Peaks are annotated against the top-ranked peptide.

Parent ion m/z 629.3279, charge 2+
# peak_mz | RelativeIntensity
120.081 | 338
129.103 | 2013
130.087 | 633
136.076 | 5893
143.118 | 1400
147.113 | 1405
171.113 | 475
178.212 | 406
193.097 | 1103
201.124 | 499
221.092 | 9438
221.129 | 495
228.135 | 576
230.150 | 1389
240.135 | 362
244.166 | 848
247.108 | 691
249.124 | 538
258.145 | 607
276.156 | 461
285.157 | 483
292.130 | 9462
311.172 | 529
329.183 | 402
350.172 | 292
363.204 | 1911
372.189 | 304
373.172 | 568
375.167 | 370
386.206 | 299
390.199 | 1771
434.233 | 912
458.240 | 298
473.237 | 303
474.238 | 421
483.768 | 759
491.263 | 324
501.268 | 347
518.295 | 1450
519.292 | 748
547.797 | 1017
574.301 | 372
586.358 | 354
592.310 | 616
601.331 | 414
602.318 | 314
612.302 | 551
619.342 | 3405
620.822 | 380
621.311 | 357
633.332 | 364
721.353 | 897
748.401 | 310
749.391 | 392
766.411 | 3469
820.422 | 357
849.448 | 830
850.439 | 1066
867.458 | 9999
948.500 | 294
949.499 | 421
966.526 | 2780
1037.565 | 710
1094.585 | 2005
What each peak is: 147.11: y(1) +K; 244.17: y(2) +P; 766.41: y(6); 1037.57: y(9) +ITG; 519.29: y(9)²⁺; 1094.59: y(10) +G; 547.80: y(10)²⁺; 221.09: b(2) +YG; 129.10: y(1)-H2O; 130.09: y(1)-NH3; 749.39: y(6)-NH3; 474.24: b(5)-H2O; 193.10: a(2); 620.82: precursor-NH3²⁺; 329.18: internal GITG; 120.08: imm F; 136.08: imm Y
Peptide call: YGITGLFFN[+0.9840]PK
Assignment confidence: 85%
Alternative assignments: YGIGTLFFN[+0.9840]PK, 10%
Elemental formula: C62H88N12O16
Precursor mass error: -2.3 ppm
Bonds covered: 5 of 10
Residues whose order the peaks leave open: I3-G5, L6-N9

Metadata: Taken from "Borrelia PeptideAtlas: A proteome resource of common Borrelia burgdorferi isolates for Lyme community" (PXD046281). Sample organism: Borreliella burgdorferi. Recorded for this sample: run type: fraction series; strain: B31-5A4; extract: total proteome, high pH reversed-phase fractionation; fraction: fraction 4.